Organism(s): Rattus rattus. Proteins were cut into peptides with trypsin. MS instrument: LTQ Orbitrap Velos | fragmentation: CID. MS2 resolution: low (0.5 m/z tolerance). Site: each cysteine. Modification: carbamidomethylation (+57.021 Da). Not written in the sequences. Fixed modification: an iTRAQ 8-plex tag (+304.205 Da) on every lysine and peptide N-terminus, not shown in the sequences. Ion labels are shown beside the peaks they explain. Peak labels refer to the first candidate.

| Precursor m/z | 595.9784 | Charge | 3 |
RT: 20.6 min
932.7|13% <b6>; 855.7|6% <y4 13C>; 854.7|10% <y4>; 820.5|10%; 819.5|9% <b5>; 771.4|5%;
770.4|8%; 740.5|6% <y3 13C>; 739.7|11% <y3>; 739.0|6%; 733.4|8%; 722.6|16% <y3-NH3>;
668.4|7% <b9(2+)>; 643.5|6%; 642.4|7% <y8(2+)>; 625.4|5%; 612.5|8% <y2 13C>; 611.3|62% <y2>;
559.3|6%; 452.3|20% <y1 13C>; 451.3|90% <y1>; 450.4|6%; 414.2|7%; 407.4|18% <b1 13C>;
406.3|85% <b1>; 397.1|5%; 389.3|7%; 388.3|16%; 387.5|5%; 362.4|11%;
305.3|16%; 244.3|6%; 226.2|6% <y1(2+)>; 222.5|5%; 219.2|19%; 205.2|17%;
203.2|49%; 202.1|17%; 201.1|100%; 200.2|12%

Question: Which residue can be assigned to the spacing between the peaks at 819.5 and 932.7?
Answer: Measured gap 113.2 versus residue mass 113.1: a match to leucine or isoleucine (L/I).

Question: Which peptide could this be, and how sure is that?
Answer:
* TPDSNLDQCK	secure, 99%

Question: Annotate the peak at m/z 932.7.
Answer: The m/z 932.7 peak is b6, meaning the first 6 residues (TPDSNL), charge 1+.

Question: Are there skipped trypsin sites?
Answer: There are none.

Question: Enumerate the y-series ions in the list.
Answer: y1, y2, y3, y4 and y8.